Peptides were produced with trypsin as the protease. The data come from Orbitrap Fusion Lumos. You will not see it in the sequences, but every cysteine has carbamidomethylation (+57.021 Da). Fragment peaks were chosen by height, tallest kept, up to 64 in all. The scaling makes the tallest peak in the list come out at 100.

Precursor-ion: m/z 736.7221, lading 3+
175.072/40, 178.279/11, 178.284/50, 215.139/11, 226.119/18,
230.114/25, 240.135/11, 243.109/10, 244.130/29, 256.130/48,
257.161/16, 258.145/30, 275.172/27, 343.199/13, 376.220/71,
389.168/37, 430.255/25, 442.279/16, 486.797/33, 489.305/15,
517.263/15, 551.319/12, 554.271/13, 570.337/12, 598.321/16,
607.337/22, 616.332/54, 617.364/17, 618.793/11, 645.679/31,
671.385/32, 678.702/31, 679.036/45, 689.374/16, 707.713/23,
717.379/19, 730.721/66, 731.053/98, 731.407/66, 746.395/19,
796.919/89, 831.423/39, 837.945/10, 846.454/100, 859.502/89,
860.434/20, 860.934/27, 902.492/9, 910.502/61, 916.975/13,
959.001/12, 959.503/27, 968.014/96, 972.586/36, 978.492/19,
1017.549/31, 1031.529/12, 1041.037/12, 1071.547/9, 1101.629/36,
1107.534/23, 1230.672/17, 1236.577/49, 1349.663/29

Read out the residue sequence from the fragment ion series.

The precursor ion (m/z 736.7221, charge 3+) has a neutral mass of 2207.144 Da.

y series from the C-terminal end, starting value H2O + H+ (19.018):
y2 275.172: +256.154 = possibly K + Q
y3 376.220: +101.048 = T
y4 489.305: +113.085 = L/I
y5 617.364: +128.059 = Q
y6 731.407: +114.043 = N
y7 859.502: +128.095 = K
y8 972.586: +113.084 = L/I
y9 1101.629: +129.043 = E
y10 1230.672: +129.043 = E
Subtract the last y ion from the whole peptide (MH+): 977.48 = an unread stretch

Start at 1.007 (a proton) and follow the b series from the N-terminus:
b2 175.072: +174.065 = tentatively S + S
b4 389.168: +214.096 = possibly D + V
b5 517.263: +128.095 = K
b6 616.332: +99.069 = V
b7 717.379: +101.047 = T
b8 831.423: +114.044 = N
b9 978.492: +147.069 = F
b10 1107.534: +129.042 = E
b11 1236.577: +129.043 = E
b12 1349.663: +113.086 = L/I

Sequence with mass gaps: [174.065][214.096]KVTNFEELKNQLT[256.154]. Leu and Ile weigh the same, so both are written L.

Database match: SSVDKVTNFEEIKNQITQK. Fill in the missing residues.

The gap of 174.065 is SS, calculated 174.064.
The gap of 214.096 is VD, calculated 214.095.
The gap of 256.154 is QK, calculated 256.154.
Calculated mass 2207.143 Da; observed 2207.144 Da.

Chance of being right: 99%
What each peak is: 175.072 b2, 215.139 int IT, 230.114 int TQ, 243.109 int NQ, 244.130 int DK, 256.130 b3-H2O, 257.161 y2-H2O, 258.145 y2-NH3, 275.172 y2, 343.199 int VDK, 376.220 y3, 389.168 b4, 430.255 y7++, 486.797 y8++, 489.305 y4, 517.263 b5, 551.319 y9++, 554.271 b10++, 598.321 b6-H2O, 616.332 b6, 617.364 y5, 618.793 b11++, 645.679 y16+++, 678.702 y17+++, 679.036 y17+++ iso1, 689.374 y11++, 707.713 y18+++, 717.379 b7, 730.721 precursor-H2O+++, 731.053 precursor-NH3+++, 731.407 y6, 746.395 y12++, 796.919 y13++, 831.423 b8, 837.945 y14-NH3++, 846.454 y14++, 859.502 y7, 860.434 b15++, 860.934 b15++ iso1, 910.502 y15++, 916.975 b16++, 959.503 y16-NH3++, 968.014 y16++, 972.586 y8, 978.492 b9, 1017.549 y17++, 1031.529 b18++, 1101.629 y9, 1107.534 b10, 1230.672 y10, 1236.577 b11, 1349.663 b12